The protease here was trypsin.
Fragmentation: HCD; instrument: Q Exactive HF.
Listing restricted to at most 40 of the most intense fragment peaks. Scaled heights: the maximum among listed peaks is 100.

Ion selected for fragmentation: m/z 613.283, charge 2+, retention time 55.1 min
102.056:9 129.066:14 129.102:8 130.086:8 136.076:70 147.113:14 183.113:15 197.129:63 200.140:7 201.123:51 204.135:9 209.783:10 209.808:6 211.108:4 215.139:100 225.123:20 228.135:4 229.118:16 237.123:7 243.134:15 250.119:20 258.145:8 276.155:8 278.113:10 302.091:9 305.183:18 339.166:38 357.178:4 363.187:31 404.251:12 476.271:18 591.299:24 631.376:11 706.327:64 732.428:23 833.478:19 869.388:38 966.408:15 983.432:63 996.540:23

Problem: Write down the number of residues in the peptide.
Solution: Length: 10 residues.

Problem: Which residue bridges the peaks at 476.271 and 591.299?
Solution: The gap comes to 115.028. The residue that fits is aspartate (D), residue mass 115.027.

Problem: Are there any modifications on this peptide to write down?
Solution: No, none.

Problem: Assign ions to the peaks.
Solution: 102.056 (a1), 129.102 (y1-H2O), 130.086 (y1-NH3), 136.076 (immonium Y), 147.113 (y1), 183.113 (LS-H2O internal), 200.140 (IN-CO internal), 201.123 (LS internal), 215.139 (a2), 225.123 (b2-H2O), 228.135 (IN internal), 229.118 (DL internal), 243.134 (b2), 250.119 (NY-CO internal), 258.145 (y2-H2O), 276.155 (y2), 278.113 (NY internal), 339.166 (b3-H2O), 357.178 (b3), 363.187 (y3), 476.271 (y4), 591.299 (y5), 706.327 (y6), 869.388 (y7), 966.408 (y8-NH3), 983.432 (y8)

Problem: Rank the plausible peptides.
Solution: {"EINYDDLSEK": "almost certain"}

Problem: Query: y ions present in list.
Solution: y1, y2, y3, y4, y5, y6, y7 and y8.

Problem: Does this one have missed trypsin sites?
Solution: Missed cleavages: none.

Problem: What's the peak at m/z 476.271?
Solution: m/z 476.271 represents y4, namely the last 4 residues (LSEK), charge 1+.

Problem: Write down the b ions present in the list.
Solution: b2 and b3.